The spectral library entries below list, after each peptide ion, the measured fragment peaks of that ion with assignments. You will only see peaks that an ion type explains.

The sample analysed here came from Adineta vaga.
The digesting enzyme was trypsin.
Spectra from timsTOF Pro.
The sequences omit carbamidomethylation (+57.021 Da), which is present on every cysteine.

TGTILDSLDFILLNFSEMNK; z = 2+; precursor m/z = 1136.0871
[869.383,999] "y7"
[1095.549,984] "y9"
[608.271,785] "y5"
[982.466,731] "y8"
[916.465,637] "b9"
[670.342,569] "b7-18"
[1063.537,536] "b10"
[755.343,530] "y6"
[688.350,498] "b7"
[373.210,481] "b4"
[783.425,476] "b8-18"
[486.293,463] "b5"
[1127.076,398] "prec-18^2+"
[458.298,371] "a5"
[601.314,314] "b6"
[1045.518,307] "b10-18"
[801.433,279] "b8"
[1176.603,279] "b11"
[583.304,271] "b6-18"
[355.193,248] "b4-18"
[468.277,235] "b5-18"
[521.242,235] "y4"
[1470.742,185] "y12"
[1158.594,180] "b11-18"
[392.202,166] "y3"
[1356.705,163] "y11 isotope"
[1289.707,149] "b12"
[1355.697,132] "y11"
[573.324,126] "a6"
[773.439,121] "a8"
Confidence: 99%

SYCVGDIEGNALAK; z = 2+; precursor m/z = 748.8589
[987.511,999] "y10"
[411.136,664] "b3"
[702.379,380] "y7"
[573.334,370] "y6"
[1086.579,350] "y11"
[930.489,291] "y9"
[816.472,230] "y8 isotope"
[815.468,222] "y8"
[624.314,206] "y12^2+ isotope"
[739.850,186] "prec-18^2+"
[1246.610,147] "y12"
[623.809,146] "y12^2+"
[510.202,130] "b4"
[223.109,109] "a2"
[614.805,97] "y12-18^2+"
[777.331,86] "b7-18"
[402.274,83] "y4"
[251.100,79] "b2"
[260.109,77] "internal CV"
[482.206,76] "a4"
[664.242,75] "b6-18"
[232.111,75] "internal CV-28"
[516.315,59] "y5"
[301.116,52] "internal EGN"
Confidence: 99%